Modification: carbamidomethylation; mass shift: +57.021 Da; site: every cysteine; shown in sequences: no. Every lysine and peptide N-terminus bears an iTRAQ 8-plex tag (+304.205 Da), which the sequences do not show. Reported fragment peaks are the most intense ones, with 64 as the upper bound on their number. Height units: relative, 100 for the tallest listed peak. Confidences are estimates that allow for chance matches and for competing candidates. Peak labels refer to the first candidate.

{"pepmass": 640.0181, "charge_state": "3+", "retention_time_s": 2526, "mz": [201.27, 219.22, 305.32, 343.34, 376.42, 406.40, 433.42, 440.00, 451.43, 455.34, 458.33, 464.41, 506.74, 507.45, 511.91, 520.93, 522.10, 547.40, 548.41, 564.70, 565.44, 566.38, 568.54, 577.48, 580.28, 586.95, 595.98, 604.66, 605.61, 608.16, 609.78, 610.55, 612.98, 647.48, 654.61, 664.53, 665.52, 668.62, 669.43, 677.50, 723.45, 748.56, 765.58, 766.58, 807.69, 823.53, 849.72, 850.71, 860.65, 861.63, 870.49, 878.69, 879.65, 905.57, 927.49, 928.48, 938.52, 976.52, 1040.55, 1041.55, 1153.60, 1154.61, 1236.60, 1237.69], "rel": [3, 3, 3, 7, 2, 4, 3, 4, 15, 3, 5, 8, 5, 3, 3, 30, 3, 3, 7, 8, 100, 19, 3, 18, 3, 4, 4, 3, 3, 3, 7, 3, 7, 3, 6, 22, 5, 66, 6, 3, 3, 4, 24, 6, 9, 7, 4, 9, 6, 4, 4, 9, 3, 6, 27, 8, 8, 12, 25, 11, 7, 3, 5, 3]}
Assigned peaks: b1 = 406.40, y1-18 = 433.42, y5^2 = 440.00, y1 = 451.43, b6^2 = 464.41, b7^2 = 520.93, y2-18 = 547.40, y2-17 = 548.41, y2 = 565.44, y2+i = 566.38, b8^2 = 577.48, y3 = 664.53, y3+i = 665.52, b10-18^2 = 668.62, b10^2 = 677.50, b4 = 723.45, y4 = 765.58, y4+i = 766.58, y5-18 = 860.65, b5 = 870.49, y5 = 878.69, y5+i = 879.65, b6 = 927.49, b6+i = 928.48, b7 = 1040.55, b7+i = 1041.55, b8 = 1153.60, b8+i = 1154.61
Proposed sequence: TSDDM(+15.99)GLLTVNK
ID confidence: 0.99
Other contenders: none in contention
Calculated mass: 1917.0339 Da; Mass error: -0.7 ppm; Explained intensity: 72%; Backbone bonds with an ion: 9 of 11; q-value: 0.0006; Source protein: Bifunctional epoxide hydrolase 2 (Ephx2, P80299)

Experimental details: Sample origin: Rattus rattus. Sample details: material: INS-1E insulinoma cells; strain: INS-1E. The proteins had been digested by trypsin. Fragmentation was carried out by CID, with LTQ Orbitrap Velos as the instrument. Fragments were measured at unit resolution, so match them within 0.5 m/z.